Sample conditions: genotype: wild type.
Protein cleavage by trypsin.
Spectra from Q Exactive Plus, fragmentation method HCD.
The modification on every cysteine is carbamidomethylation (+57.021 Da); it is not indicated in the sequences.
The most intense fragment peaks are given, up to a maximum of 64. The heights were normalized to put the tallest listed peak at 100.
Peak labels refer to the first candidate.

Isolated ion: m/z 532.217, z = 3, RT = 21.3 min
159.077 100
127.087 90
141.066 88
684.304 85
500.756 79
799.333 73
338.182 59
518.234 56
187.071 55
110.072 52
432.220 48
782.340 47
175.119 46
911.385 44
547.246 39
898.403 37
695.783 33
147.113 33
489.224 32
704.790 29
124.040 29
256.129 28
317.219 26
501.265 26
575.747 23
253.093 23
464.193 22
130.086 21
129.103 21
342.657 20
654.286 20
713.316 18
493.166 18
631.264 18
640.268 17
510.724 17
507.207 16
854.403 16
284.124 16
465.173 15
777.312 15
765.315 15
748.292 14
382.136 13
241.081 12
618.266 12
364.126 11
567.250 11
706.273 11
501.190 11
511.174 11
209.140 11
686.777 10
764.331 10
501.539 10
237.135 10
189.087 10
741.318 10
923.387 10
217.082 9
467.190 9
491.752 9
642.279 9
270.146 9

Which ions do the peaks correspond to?
immonium H at 110.072 | a_2 at 159.077 | y_1 at 175.119 | b_2 at 187.071 | HV-28 internal at 209.140 | HV internal at 237.135 | DH internal at 253.093 | y_5^2 at 342.657 | EDH-18 internal at 364.126 | EDH internal at 382.136 | y_3 at 432.220 | DHVD internal at 467.190 | HVDH internal at 489.224 | EEDH internal at 511.174 | y_8^2 at 518.234 | y_4 at 547.246 | y_9^2 at 575.747 | y_10-18^2 at 631.264 | y_10^2 at 640.268 | y_5 at 684.304 | y_11-18^2 at 695.783 | y_11^2 at 704.790 | y_6 at 799.333 | y_7 at 898.403

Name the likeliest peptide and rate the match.
  GEEEDHVDHDQER: 0.99

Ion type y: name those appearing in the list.
y1, y3, y4, y5, y6, y7, y8, y9, y10 and y11.